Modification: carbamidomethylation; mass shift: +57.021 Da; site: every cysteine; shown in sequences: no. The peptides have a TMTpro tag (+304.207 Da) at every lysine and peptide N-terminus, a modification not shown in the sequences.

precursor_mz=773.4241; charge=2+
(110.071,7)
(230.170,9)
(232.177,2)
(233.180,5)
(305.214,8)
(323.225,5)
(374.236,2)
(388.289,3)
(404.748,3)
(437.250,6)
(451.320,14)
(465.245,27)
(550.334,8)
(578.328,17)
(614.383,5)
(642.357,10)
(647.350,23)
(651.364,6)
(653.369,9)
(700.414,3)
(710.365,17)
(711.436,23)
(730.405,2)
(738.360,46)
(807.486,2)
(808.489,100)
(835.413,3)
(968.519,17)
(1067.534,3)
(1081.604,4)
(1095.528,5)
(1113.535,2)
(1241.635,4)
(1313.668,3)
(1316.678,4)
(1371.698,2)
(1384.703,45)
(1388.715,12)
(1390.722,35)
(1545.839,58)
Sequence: CICPPYK 99%
Modified residues: only the fixed ones | Chemical formula: C57[13C]14H114N12[15N]4O17S2 | Error: -0.3 ppm | Explained intensity: 65% | Protein: TMEM9 domain family, member B (Tmem9b, D3ZW49) | Residues: 45-51 | Taxon: Rattus norvegicus | Observed mass: 1544.834 Da
Annotation:
451.320  y1
614.383  y2
711.436  y3
808.489  y4
404.748  y4++
968.519  y5
1081.604  y6
465.245  b1
578.328  b2
738.360  b3
835.413  b4
1095.528  b6
437.250  a1
550.334  a2
710.365  a3
1067.534  a6
1545.839  prec
305.214  whole tag

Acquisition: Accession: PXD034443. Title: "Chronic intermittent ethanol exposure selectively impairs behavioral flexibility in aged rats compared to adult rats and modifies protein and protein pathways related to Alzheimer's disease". The biological source of the sample is Rattus norvegicus. Conditions of this sample: material: hippocampus; time: young adult (8 weeks old at start); tmt mix: ethanol gavage and water gavage rats; fraction: 12. Digestion: trypsin. For these measurements the instrument was Q Exactive HF.